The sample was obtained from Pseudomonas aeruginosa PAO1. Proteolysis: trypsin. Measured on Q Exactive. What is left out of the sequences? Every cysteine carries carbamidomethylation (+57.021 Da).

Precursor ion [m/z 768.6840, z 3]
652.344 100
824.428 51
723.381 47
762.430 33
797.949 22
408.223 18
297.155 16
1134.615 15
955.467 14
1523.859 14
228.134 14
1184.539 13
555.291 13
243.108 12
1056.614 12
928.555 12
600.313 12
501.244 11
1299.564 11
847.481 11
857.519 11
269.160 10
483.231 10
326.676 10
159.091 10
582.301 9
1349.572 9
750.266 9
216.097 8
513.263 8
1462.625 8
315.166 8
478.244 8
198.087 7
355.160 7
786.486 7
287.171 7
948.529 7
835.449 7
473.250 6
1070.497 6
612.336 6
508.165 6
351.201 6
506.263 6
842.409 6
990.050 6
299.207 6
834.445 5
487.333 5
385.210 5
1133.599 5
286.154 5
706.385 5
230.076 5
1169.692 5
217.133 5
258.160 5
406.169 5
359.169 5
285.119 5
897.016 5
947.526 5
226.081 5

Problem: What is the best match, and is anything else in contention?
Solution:
1) AGSVWVNQYDGGDMTAPFGGFK [99%]

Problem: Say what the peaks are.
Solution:
159.091: imm W
198.087: b3-18
216.097: b3
230.076: DGG internal
243.108: NQ internal
258.160: VW-28 internal
286.154: VW internal
287.171: a4
297.155: b4-18
315.166: b4
326.676: y6^2+
351.201: y3
359.169: PFGG internal
406.169: NQY internal
408.223: y4
473.250: a5
483.231: b5-18
501.244: b5
555.291: y5
582.301: b6-18
600.313: b6
652.344: y6
723.381: y7
824.428: y8
842.409: b8
955.467: y9
1070.497: y10
1184.539: y12
1299.564: y13
1349.572: b13
1462.625: y14
Further peaks fit a co-eluting peptide: VGAVDAVVAPEQLQAAALDLAKR (3+), giving b3 228.134, y4 487.333, b6 513.263, b7 612.336, y7 786.486, y8 857.519, y9 928.555, y10 1056.614, y11 1169.692, y14 1523.859